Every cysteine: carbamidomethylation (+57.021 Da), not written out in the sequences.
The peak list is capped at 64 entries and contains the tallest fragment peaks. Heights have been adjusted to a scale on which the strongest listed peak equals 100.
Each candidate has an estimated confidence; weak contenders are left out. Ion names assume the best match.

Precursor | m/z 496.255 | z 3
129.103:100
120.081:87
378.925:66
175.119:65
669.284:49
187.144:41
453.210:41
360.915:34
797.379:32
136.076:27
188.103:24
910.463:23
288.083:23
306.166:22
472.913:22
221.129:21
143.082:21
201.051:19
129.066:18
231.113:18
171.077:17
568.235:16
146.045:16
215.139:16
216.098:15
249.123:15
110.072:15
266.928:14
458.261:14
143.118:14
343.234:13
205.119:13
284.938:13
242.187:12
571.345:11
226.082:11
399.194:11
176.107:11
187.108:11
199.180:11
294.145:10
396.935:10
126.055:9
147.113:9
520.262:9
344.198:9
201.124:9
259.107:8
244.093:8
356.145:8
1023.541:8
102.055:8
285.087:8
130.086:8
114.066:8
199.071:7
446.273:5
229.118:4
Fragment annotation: y1 +R at 175.119; y3 +YD at 453.210; y4 +D at 568.235; y5 +T at 669.284; y6 +K at 797.379; y6(2+) at 399.194; y7 +L at 910.463; y8 +I at 1023.541; b2 +NT at 216.098; b2-NH3 at 199.071; a2 at 188.103; LKT internal at 343.234; LKTD internal at 458.261; imm F at 120.081; imm Y at 136.076
Likeliest peptide: NTFTILKTDYDR [very high, 99%]
Modified residues: none
Calculated monoisotopic mass: 1485.7464 Da
Backbone bonds with an ion: 8 of 11
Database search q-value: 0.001
Measured neutral mass: 1485.743 Da
Cleavage: one end was not made by the enzyme

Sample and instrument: Organism: Rattus norvegicus. The study defines the protein composition of scent marks deposited by female rats and compares it with voided urine and clitoral gland extracts to identify the tissue origin of scent proteins. Samples come from Brown Norway and Wistar Han laboratory females and from wild-caught females, and were analysed by label-free quantitative proteomics. Conditions of this sample: method: nanoLC-MS/MS, data-dependent acquisition, label-free. Proteolysis was carried out with trypsin.